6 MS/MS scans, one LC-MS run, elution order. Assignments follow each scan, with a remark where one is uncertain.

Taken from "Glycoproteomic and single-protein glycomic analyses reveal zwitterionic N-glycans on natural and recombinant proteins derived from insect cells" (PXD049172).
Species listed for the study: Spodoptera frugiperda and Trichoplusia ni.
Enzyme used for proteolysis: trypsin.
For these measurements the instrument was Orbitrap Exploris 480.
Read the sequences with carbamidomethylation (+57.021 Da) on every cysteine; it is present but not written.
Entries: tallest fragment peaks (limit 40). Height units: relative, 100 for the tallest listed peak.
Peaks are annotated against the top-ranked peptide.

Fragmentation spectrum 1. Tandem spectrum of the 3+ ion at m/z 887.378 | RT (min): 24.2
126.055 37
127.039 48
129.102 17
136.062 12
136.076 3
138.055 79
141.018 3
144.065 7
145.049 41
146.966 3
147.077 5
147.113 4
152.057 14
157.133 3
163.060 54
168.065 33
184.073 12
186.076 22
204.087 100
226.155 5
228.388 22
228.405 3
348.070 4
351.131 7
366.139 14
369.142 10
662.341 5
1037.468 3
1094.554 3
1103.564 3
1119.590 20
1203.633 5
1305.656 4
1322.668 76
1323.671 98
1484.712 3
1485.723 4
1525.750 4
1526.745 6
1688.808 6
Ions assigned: none
Candidate sequences: no confident match

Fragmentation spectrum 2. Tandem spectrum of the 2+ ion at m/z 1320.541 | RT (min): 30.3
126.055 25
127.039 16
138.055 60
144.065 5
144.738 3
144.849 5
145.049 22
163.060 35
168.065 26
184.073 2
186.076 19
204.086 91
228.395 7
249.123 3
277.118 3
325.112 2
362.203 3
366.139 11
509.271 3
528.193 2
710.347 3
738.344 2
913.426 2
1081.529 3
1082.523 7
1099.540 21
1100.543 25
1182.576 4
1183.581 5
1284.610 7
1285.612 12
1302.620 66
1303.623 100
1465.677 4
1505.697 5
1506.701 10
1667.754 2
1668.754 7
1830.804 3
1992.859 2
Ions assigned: 362.203 -> y3, 509.271 -> y4, 710.347 -> y6, 277.118 -> b2, 738.344 -> b6, 249.123 -> a2, 138.055 -> HexNAc fragment, 144.065 -> HexNAc fragment, 168.065 -> HexNAc-2H2O, 186.076 -> HexNAc-H2O, 204.086 -> HexNAc, 366.139 -> HexHexNAc, 528.193 -> Hex2HexNAc, 1099.540 -> Y0, 1302.620 -> Y1, 1505.697 -> Y2, 1667.754 -> Y3, 1100.543 -> Y0 isotope, 1303.623 -> Y1 isotope
Candidate sequences: {"EFISN[+1540.5285]FTNK": "90%"}
Bonds covered: 4 of 8

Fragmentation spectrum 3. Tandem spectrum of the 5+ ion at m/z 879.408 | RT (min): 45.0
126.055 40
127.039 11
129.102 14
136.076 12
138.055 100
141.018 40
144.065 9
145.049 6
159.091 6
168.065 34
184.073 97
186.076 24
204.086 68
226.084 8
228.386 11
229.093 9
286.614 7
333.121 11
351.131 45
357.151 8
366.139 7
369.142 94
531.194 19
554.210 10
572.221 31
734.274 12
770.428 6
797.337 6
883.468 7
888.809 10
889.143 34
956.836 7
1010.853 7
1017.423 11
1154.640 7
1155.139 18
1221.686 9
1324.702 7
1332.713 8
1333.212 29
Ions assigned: none
Candidate sequences: unidentified

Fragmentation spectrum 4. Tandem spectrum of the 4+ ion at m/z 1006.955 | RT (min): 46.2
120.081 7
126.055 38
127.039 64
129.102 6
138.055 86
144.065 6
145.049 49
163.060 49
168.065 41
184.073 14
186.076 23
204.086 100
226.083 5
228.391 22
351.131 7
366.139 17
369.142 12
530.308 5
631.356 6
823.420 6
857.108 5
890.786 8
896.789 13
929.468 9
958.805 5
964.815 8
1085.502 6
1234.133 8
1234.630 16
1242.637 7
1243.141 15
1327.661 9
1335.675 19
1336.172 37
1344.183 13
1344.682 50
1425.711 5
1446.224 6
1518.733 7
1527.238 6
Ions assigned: none
Candidate sequences: no confident match

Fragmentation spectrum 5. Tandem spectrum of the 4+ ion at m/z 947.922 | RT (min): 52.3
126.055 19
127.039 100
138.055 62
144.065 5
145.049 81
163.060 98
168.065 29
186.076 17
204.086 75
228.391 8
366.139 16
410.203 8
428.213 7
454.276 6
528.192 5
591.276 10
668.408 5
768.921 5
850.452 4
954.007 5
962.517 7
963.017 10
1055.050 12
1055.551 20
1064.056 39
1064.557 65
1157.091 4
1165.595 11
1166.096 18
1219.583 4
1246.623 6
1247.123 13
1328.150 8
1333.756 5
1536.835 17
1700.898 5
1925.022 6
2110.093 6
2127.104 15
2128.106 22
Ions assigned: 454.276 -> y4, 668.408 -> y6, 1333.756 -> y12, 428.213 -> b4, 591.276 -> b5, 410.203 -> b4-H2O, 138.055 -> HexNAc fragment, 144.065 -> HexNAc fragment, 168.065 -> HexNAc-2H2O, 186.076 -> HexNAc-H2O, 204.086 -> HexNAc, 366.139 -> HexHexNAc, 528.192 -> Hex2HexNAc, 962.517 -> Y0^2, 1064.056 -> Y1^2, 1165.595 -> Y2^2, 1246.623 -> Y3^2, 2127.104 -> Y1, 963.017 -> Y0^2 isotope, 1064.557 -> Y1^2 isotope, 1166.096 -> Y2^2 isotope, 1247.123 -> Y3^2 isotope, 2128.106 -> Y1 isotope
Candidate sequences: {"EGIQYPNQVN[+1864.6342]LTLHLGK": "90%"}
Bonds covered: 4 of 16

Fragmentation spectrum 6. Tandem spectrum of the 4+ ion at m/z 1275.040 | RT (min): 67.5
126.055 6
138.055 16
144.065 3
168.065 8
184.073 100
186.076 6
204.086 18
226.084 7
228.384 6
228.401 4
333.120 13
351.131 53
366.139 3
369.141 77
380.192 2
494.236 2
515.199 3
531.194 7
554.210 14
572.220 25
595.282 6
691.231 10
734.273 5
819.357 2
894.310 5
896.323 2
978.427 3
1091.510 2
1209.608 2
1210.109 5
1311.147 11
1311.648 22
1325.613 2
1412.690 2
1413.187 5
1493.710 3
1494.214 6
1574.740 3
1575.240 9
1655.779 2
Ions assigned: 380.192 -> b3, 494.236 -> b4, 595.282 -> b5, 978.427 -> b9, 1091.510 -> b10, 1325.613 -> b12, 138.055 -> HexNAc fragment, 144.065 -> HexNAc fragment, 168.065 -> HexNAc-2H2O, 186.076 -> HexNAc-H2O, 204.086 -> HexNAc, 366.139 -> HexHexNAc, 1209.608 -> Y0^2, 1311.147 -> Y1^2, 1412.690 -> Y2^2, 1493.710 -> Y3^2, 1574.740 -> Y4^2, 1655.779 -> Y5^2, 1210.109 -> Y0^2 isotope, 1311.648 -> Y1^2 isotope, 1413.187 -> Y2^2 isotope, 1494.214 -> Y3^2 isotope, 1575.240 -> Y4^2 isotope
Candidate sequences: {"IEHNTPNGDISFGPVFN[+2676.9517]ATFLK with an M+2 precursor": "90%"}
Bonds covered: 6 of 21